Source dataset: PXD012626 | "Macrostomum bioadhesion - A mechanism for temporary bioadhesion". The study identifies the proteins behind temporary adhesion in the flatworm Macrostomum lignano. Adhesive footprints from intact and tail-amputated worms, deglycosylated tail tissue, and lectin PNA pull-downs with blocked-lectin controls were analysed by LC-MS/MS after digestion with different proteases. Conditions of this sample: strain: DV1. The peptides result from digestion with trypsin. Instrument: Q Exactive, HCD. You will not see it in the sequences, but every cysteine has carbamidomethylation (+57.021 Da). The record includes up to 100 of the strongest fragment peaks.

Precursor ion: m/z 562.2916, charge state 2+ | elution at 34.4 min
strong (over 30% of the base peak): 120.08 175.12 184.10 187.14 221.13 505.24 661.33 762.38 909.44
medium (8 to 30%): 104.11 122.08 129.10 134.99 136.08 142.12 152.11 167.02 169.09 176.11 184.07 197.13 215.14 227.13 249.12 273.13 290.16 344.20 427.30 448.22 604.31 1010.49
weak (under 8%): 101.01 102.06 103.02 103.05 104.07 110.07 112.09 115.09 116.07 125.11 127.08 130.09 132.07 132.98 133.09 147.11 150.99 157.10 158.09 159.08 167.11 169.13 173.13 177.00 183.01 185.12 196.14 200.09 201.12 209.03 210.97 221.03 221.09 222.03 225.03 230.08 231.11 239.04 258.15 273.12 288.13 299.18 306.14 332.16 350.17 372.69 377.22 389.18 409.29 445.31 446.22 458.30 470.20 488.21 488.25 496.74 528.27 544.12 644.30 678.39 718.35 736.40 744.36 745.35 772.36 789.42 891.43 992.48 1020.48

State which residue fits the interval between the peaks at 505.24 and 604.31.
A difference of 99.07 is observed; it matches valine (V), residue mass 99.07.

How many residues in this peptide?
Number of residues: 11.

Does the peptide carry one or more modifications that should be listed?
Modifications to report: none.

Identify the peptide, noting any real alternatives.
- LTFTGVGGTDR (prob. 0.99)

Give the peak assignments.
y1 175.12 | y4 448.22 | y5 505.24 | y6 604.31 | y7 661.33 | y8 762.38 | y9 909.44 | y10 1010.49 | b2 215.14 | y1-NH3 158.09 | y2-NH3 273.12 | y5-NH3 488.21 | y7-NH3 644.30 | y8-H2O 744.36 | y8-NH3 745.35 | y8-H2O++ 372.69 | y9-H2O 891.43 | y9-H2O++ 446.22 | y10-H2O 992.48 | y10-H2O++ 496.74 | b2-H2O 197.13 | b3-H2O 344.20 | a2 187.14 | int(GV-CO) 129.10 | int(GV) 157.10 | int(TG) 159.08 | int(TF-CO) 221.13 | int(TF-H2O) 231.11 | int(TF) 249.12 | int(TGV) 258.15 | int(FTG-H2O) 288.13 | int(FTG) 306.14 | int(TFT-H2O) 332.16 | int(TFT) 350.17 | Imm-R-NH3 112.09 | Imm-F 120.08